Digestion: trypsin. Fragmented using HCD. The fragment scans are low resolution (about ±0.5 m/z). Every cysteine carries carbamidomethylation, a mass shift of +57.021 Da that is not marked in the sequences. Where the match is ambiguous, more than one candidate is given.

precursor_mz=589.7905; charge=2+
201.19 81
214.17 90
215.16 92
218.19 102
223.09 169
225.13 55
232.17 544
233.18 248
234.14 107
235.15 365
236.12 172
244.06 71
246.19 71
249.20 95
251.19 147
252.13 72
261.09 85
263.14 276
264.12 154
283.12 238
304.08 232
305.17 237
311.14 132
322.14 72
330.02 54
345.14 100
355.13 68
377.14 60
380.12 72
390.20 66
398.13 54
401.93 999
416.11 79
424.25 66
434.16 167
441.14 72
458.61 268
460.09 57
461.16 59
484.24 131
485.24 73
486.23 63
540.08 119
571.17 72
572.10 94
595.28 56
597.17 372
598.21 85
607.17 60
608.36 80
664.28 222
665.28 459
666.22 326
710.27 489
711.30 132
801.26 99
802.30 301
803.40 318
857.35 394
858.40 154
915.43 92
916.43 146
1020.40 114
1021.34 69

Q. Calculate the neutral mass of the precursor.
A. The calculation (m/z − 1.00728) × 2 returns 1177.566 Da.

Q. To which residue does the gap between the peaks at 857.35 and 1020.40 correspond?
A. Here the gap is 163.05, a match for tyrosine (Y) with its residue mass of 163.06.

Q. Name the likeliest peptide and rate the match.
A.
- ASYFLYESAK, probability 0.99

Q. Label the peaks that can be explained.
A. y2 at 218.19, b3-H2O at 304.08, y3 at 305.17, b3 at 322.14, y4-H2O at 416.11, y4 at 434.16, a4 at 441.14, y5 at 597.17, y5 13C at 598.21, y6 at 710.27, y6 13C at 711.30, y7 at 857.35, y7 13C at 858.40, y8 at 1020.40, y8 13C at 1021.34

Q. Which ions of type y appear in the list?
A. y2, y3, y4, y5, y6, y7 and y8.